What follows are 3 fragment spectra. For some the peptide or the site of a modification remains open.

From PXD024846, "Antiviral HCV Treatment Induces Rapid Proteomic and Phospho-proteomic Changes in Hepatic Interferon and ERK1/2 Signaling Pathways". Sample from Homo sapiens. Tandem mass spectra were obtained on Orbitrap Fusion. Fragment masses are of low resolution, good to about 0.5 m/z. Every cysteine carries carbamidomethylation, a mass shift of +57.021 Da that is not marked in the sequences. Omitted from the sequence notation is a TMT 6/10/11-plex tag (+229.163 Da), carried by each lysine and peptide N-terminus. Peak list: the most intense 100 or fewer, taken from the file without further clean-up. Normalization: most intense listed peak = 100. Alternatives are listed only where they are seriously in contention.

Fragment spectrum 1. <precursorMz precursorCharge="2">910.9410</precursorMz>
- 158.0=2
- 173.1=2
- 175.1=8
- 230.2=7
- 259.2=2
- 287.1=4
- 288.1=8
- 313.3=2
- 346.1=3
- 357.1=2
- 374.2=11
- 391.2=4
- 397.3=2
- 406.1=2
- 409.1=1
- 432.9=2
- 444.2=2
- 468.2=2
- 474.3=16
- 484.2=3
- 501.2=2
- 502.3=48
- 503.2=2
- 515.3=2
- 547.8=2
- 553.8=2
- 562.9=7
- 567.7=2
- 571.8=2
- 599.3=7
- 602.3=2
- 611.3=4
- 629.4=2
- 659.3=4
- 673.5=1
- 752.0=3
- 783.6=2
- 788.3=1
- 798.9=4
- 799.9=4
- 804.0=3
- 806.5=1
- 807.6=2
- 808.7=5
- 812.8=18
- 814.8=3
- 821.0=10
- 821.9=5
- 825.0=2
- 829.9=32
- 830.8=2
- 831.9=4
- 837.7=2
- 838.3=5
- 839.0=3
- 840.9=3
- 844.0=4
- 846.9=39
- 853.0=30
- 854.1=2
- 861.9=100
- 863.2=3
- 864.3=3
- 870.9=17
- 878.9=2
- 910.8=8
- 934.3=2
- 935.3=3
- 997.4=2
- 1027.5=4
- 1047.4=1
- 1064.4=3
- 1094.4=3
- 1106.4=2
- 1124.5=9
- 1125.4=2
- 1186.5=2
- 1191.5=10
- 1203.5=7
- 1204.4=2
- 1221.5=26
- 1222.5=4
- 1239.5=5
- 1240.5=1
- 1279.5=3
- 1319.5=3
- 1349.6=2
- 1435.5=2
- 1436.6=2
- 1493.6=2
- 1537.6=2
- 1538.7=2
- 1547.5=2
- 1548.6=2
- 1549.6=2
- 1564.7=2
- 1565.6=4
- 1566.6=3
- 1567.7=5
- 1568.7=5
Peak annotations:
175.1: y1
259.2: a1
287.1: b1
288.1: y2
346.1: a2
374.2: b2
444.2: y4-98
474.3: a3
484.2: b3-18
502.3: b3
503.2: b3 13C
562.9: y11-98^2+
599.3: b4
611.3: y12-98^2+
659.3: y6-98
788.3: y7-98
861.9: prec-98^2+
864.3: b7
935.3: b8
1027.5: y10-98
1064.4: b9
1124.5: y11-98
1221.5: y12-98
1279.5: b11
1319.5: y12
1435.5: b13-98
1436.6: y14-98
Interpretation: GSQPPPAAESQSS[Phospho]LR
ID confidence: likely
Other candidates: GSQPPPAAESQS[Phospho]SLR, long shot
The doubt is over which residue is modified.
Protein: Band 4.1-like protein 2 (EPB41L2, O43491)

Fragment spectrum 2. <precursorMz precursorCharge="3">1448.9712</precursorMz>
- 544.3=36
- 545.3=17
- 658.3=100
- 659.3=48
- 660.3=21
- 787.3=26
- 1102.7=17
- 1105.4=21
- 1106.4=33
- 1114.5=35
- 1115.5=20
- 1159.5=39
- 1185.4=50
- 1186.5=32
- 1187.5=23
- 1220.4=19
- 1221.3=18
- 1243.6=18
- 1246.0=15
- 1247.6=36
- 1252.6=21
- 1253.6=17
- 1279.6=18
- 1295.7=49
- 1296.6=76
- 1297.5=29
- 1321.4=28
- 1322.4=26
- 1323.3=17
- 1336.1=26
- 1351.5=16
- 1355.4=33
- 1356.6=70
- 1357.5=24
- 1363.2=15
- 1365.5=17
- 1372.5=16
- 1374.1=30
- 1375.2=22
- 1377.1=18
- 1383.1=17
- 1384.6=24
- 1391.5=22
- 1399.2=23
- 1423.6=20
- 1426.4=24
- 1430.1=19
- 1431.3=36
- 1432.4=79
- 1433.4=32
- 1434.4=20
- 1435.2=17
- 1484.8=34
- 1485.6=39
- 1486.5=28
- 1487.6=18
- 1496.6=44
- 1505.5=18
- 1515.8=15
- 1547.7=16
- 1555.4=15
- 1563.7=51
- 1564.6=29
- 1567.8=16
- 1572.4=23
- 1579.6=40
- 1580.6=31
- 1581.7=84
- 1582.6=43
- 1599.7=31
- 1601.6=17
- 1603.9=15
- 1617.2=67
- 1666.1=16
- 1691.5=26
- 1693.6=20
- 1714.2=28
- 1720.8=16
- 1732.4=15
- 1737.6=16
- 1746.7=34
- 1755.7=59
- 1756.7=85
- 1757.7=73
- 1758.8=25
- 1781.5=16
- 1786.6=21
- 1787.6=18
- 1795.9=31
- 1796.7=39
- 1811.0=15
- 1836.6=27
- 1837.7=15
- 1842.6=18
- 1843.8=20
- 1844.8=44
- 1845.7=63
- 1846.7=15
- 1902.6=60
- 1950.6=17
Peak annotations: none made
Interpretation: no reliable match

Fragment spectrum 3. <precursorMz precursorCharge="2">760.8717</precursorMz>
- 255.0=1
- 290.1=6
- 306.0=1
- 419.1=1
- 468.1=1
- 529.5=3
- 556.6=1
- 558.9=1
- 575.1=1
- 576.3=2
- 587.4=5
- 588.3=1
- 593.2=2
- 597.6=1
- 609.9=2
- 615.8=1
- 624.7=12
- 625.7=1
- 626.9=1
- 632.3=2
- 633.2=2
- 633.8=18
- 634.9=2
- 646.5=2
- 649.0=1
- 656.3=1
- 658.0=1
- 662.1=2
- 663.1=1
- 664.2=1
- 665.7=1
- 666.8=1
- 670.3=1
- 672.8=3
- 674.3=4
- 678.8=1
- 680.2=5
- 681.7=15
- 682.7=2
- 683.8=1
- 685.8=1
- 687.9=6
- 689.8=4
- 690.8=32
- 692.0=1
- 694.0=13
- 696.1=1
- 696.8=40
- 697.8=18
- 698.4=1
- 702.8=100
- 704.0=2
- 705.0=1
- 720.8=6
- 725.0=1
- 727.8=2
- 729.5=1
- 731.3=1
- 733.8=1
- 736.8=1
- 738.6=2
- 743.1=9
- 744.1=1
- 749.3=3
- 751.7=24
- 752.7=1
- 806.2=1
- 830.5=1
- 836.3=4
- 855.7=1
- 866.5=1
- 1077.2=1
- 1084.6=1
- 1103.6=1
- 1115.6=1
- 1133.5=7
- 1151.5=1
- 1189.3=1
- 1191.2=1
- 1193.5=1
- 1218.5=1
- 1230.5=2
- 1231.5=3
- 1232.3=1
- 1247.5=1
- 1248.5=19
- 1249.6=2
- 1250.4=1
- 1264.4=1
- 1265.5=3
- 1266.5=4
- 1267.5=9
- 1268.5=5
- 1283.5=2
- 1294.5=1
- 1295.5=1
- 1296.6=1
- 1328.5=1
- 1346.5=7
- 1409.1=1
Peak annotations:
290.1: y2
587.4: b1
588.3: b1 13C
624.7: b8-98^2+
662.1: y6-18
663.1: y6-18 13C
674.3: b2
680.2: y6
749.3: y7-98
751.7: prec-18^2+
830.5: b4-98
836.3: y8-98
1133.5: b7-98
1231.5: b7
1232.3: b7 13C
1248.5: b8-98
1249.6: b8-98 13C
1346.5: b8
Interpretation: KSS[Phospho]SSSEDR
ID confidence: likely
Other candidates: KS[Phospho]SSSSEDR, long shot; KSSS[Phospho]SSEDR, long shot
The doubt is over which residue is modified.
Protein: Serine/threonine-protein kinase B-raf (BRAF, P15056)